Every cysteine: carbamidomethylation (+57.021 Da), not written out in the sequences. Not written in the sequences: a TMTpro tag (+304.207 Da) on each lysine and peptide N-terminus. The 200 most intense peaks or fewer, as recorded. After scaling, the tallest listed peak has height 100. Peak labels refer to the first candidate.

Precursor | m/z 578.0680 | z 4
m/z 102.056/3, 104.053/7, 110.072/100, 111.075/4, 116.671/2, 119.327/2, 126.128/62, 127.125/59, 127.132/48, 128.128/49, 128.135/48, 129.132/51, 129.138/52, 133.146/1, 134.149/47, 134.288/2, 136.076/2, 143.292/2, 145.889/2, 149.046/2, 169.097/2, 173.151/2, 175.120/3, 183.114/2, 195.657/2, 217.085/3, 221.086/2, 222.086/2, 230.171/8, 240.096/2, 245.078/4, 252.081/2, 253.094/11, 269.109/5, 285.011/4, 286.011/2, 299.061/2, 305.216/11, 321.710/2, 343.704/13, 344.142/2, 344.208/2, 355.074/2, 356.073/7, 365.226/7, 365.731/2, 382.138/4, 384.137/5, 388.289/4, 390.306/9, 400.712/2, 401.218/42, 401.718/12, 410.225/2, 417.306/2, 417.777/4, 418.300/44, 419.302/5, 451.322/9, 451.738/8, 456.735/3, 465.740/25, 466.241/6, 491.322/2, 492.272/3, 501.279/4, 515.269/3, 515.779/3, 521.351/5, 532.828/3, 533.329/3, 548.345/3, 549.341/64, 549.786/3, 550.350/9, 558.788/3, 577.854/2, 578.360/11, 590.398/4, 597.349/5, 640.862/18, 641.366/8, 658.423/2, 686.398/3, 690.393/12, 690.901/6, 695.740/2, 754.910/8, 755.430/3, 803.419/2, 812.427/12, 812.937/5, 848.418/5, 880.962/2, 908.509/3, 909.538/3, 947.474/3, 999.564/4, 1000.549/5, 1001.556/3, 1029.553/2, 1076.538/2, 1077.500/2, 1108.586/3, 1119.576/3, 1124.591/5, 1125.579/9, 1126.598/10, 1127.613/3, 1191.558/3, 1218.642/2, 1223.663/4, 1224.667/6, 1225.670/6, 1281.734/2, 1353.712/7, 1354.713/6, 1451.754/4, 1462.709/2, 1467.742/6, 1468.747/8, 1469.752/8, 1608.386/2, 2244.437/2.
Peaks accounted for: 451.322 = y1 +K | 417.777 = y4^2 +NIR | 532.828 = y6^2 +TE | 597.349 = y7^2 +E | 640.862 = y8^2 +S | 690.393 = y9^2 +V | 754.910 = y10^2 +E | 812.427 = y11^2 +D | 880.962 = y12^2 +H | 418.300 = b1 +I | 549.341 = b2 +M | 686.398 = b3 +H | 343.704 = b3^2 | 401.218 = b4^2 +D | 465.740 = b5^2 +E | 1029.553 = b6 +V | 515.269 = b6^2 | 558.788 = b7^2 +S | 590.398 = y2-NH3 | 803.419 = y11-H2O^2 | 456.735 = b5-H2O^2 | 549.786 = b7-H2O^2 | 390.306 = a1 | 521.351 = a2 | 217.085 = internal SE | 245.078 = internal DE | 253.094 = internal HD | 269.109 = internal MH | 382.138 = internal HDE | 384.137 = internal MHD | 102.056 = imm. E | 104.053 = imm. M | 110.072 = imm. H | 305.216 = intact tag | 126.128 = reporter ion | 127.125 = reporter ion | 127.132 = reporter ion | 128.128 = reporter ion | 128.135 = reporter ion | 129.132 = reporter ion | 129.138 = reporter ion | 133.146 = reporter ion | 134.149 = reporter ion | 111.075 = imm. H isotope | 344.208 = b3^2 isotope | 401.718 = b4^2 isotope | 419.302 = b1 isotope | 466.241 = b5^2 isotope | 533.329 = y6^2 isotope | 550.350 = b2 isotope | 641.366 = y8^2 isotope | 690.901 = y9^2 isotope
Best candidate: IMHDEVSETENIRK
Reliability: high
Mods: only the fixed ones
Formula: C86[13C]14H167N23[15N]4O32S
Calculated monoisotopic mass: 2308.2342 Da
Backbone bonds with an ion: 10 of 13
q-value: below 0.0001
Measured neutral mass: 2308.243 Da
Stretches of unproven order: T9-E10, N11-R13

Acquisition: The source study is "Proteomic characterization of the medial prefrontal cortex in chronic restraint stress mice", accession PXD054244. The sample is from Mus musculus. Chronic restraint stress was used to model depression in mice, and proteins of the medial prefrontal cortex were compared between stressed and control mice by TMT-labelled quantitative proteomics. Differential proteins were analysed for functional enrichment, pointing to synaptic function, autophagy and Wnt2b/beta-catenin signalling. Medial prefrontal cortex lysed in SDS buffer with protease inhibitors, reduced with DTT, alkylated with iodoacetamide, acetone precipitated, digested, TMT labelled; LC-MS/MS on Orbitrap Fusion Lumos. Sample conditions: material: medial prefrontal cortex. Protein digestion was performed with trypsin. Note that the instrument was Orbitrap Fusion Lumos.